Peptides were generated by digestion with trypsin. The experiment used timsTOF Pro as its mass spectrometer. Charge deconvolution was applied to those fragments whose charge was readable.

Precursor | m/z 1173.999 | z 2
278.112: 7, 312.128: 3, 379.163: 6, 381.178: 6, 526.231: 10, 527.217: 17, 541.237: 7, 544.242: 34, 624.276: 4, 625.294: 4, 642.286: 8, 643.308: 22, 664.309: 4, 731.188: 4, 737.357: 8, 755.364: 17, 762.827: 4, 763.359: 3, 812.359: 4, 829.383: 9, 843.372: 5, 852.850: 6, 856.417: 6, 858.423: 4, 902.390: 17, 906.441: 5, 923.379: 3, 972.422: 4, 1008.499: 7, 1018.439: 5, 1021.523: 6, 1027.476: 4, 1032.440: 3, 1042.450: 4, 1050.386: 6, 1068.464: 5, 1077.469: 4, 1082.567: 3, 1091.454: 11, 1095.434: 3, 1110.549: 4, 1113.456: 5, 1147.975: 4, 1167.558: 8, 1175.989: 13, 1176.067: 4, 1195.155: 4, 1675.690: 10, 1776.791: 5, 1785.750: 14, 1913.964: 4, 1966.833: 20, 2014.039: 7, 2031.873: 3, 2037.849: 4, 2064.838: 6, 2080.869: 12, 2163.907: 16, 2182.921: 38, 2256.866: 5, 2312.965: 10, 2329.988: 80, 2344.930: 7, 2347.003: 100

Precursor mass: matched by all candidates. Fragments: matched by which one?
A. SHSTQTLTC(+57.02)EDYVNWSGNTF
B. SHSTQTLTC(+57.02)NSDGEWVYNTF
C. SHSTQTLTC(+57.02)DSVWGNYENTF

Answer: B (SHSTQTLTC(+57.02)NSDGEWVYNTF). In terms of matched b and y ions, the counts are 9 for A, 14 for B and 9 for C.

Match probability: 0.99
Fragment matches: 312.128 is b(3)+, 379.163 is internal YNT, 381.178 is y(3)+, 526.231 is y(4)-H2O+, 527.217 is y(4)-NH3+, 541.237 is b(5)+, 544.242 is y(4)+, 624.276 is b(6)-H2O+, 625.294 is y(5)-H2O+, 642.286 is b(6)+, 643.308 is y(5)+, 737.357 is b(7)-H2O+, 755.364 is b(7)+, 812.359 is y(6)-NH3+, 829.383 is y(6)+, 852.850 is b(15)++, 856.417 is b(8)+, 902.390 is b(16)++, 1091.454 is b(19)++, 1113.456 is b(10)-NH3+, 1785.750 is b(16)-H2O+, 1966.833 is b(17)+, 2080.869 is b(18)+, 2163.907 is b(19)-H2O+, 2347.003 is p+